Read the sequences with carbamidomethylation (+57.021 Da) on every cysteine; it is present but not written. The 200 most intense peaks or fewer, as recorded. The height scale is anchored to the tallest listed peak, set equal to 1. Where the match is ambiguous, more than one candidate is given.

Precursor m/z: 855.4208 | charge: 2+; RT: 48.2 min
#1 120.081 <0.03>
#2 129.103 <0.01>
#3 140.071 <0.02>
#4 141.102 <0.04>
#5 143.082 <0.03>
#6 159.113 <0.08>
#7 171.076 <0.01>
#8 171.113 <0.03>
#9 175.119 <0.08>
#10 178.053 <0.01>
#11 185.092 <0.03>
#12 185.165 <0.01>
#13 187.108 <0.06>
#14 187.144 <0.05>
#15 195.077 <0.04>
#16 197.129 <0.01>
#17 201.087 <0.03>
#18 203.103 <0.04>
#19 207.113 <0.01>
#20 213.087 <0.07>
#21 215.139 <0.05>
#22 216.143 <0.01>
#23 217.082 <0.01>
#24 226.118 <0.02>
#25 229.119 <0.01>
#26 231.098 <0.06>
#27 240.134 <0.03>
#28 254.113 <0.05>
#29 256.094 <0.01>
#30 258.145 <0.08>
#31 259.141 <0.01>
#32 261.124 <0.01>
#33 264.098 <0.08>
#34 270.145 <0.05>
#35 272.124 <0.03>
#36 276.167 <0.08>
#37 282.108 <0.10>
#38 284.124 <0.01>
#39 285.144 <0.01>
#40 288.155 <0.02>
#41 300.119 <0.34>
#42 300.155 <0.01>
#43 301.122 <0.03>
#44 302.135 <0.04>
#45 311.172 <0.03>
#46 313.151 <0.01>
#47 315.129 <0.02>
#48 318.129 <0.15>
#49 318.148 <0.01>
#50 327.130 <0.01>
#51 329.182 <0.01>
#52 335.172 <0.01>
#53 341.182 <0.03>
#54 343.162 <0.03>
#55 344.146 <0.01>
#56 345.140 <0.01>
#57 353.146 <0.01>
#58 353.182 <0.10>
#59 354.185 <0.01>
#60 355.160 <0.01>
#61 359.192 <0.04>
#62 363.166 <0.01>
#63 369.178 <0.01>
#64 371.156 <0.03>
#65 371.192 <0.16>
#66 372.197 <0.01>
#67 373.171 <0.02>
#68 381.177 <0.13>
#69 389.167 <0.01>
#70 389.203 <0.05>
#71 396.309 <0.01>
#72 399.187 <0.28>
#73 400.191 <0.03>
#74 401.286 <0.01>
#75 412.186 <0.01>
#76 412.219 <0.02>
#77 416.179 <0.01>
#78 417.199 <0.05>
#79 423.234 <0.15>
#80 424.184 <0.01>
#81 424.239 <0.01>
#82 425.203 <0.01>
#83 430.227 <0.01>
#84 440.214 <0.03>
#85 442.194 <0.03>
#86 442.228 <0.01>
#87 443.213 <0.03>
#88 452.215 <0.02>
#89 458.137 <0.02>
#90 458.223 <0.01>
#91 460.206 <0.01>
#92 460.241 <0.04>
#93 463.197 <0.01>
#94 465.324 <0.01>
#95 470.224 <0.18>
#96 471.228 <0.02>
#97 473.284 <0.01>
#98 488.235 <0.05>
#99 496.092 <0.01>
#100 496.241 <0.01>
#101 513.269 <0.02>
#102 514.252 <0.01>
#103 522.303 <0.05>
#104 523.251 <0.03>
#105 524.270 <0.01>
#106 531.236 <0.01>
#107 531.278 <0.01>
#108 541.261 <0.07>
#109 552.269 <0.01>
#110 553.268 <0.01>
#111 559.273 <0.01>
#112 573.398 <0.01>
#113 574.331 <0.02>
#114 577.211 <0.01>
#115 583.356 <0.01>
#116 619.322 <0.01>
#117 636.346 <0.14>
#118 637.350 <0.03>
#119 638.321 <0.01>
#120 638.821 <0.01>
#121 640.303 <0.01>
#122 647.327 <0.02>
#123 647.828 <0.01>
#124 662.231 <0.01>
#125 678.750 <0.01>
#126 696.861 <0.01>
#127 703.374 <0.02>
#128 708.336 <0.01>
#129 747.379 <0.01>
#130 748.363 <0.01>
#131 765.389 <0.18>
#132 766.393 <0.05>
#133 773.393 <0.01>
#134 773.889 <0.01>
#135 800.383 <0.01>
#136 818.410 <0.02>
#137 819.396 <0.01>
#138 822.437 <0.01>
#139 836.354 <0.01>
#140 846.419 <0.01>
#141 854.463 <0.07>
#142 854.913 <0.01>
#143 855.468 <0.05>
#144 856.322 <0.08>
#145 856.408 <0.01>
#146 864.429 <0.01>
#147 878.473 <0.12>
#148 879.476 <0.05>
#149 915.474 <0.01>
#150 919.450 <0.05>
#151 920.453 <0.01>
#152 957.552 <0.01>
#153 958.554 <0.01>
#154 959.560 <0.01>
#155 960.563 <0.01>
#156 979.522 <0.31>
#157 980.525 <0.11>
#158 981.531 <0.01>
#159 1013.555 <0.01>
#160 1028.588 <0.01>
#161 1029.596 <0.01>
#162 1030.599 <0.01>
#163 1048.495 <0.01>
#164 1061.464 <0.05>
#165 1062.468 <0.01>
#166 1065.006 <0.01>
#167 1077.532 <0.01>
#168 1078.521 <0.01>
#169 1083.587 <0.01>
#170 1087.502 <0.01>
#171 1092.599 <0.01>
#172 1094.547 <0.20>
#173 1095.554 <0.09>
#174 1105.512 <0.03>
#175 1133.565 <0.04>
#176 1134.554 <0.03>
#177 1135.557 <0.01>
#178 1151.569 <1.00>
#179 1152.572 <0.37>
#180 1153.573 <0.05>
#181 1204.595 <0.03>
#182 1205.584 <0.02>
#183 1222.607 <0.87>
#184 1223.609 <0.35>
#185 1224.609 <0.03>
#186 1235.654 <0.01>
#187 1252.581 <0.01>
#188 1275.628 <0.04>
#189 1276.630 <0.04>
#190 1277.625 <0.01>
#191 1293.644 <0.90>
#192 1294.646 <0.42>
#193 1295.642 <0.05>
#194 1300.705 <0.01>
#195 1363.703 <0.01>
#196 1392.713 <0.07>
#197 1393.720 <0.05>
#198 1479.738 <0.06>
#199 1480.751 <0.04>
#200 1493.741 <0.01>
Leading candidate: ETSVAAGDTLENVFTR
Posterior probability: 0.99
Modified residues: none
Molecular formula: C72H116N20O28
Theoretical neutral mass: 1708.8268 Da
Matched intensity: 78%
Protein match: Slr1272 protein (slr1272, P74184)
Protein positions: 143-158
Fragment matches:
| m/z | ion |
|---|---|
| 120.081 | imm(F) |
| 143.082 | AA internal |
| 159.113 | SV-CO internal |
| 171.113 | VA internal |
| 175.119 | y1 |
| 187.108 | SV internal |
| 187.144 | TL-CO internal |
| 197.129 | TL-H2O internal |
| 203.103 | a2 |
| 213.087 | b2-H2O |
| 215.139 | TL internal |
| 216.143 | TL internal isotope |
| 217.082 | DT internal |
| 231.098 | b2 |
| 240.134 | SVA-H2O internal |
| 258.145 | SVA internal |
| 259.141 | y2-NH3 |
| 270.145 | TSV-H2O internal |
| 276.167 | y2 |
| 288.155 | TSV internal |
| 300.119 | b3-H2O |
| 301.122 | b3-H2O isotope |
| 315.129 | AAGD internal |
| 318.129 | b3 |
| 329.182 | SVAA internal |
| 343.162 | ENV internal |
| 345.140 | AGDT internal |
| 359.192 | TSVA internal |
| 389.203 | a4 |
| 399.187 | b4-H2O |
| 400.191 | b4-H2O isotope |
| 417.199 | b4 |
| 423.234 | y3 |
| 424.239 | y3 isotope |
| 458.223 | TLEN internal |
| 460.241 | a5 |
| 470.224 | b5-H2O |
| 471.228 | b5-H2O isotope |
| 488.235 | b5 |
| 522.303 | y4 |
| 531.278 | a6 |
| 541.261 | b6-H2O |
| 559.273 | b6 |
| 619.322 | y5-NH3 |
| 636.346 | y5 |
| 637.350 | y5 isotope |
| 638.321 | y12-H2O 2+ |
| 638.821 | y12-H2O 2+ isotope |
| 647.327 | y12 2+ |
| 647.828 | y12 2+ isotope |
| 696.861 | y13 2+ |
| 747.379 | y6-H2O |
| 748.363 | y6-NH3 |
| 765.389 | y6 |
| 766.393 | y6 isotope |
| 846.419 | prec-H2O 2+ |
| 878.473 | y7 |
| 879.476 | y7 isotope |
| 979.522 | y8 |
| 980.525 | y8 isotope |
| 981.531 | y8 2nd isotope |
| 1094.547 | y9 |
| 1095.554 | y9 isotope |
| 1133.565 | y10-H2O |
| 1151.569 | y10 |
| 1152.572 | y10 isotope |
| 1153.573 | y10 2nd isotope |
| 1204.595 | y11-H2O |
| 1222.607 | y11 |
| 1223.609 | y11 isotope |
| 1224.609 | y11 2nd isotope |
| 1275.628 | y12-H2O |
| 1276.630 | y12-H2O isotope |
| 1277.625 | y12-H2O 2nd isotope |
| 1293.644 | y12 |
| 1294.646 | y12 isotope |
| 1295.642 | y12 2nd isotope |
| 1392.713 | y13 |
| 1393.720 | y13 isotope |
| 1479.738 | y14 |
| 1480.751 | y14 isotope |

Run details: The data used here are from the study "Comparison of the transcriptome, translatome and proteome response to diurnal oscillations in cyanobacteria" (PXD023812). Organism: Synechocystis sp. PCC 6803 substr. GT-I. Sample details: strain: PCC 6803 substrain GT-I; material: cells; medium: BG-11; setting: turbidostat photobioreactor, artificial day-night light regime, 7% CO2. Protease for the digest: trypsin. Instrument: Q Exactive HF, HCD.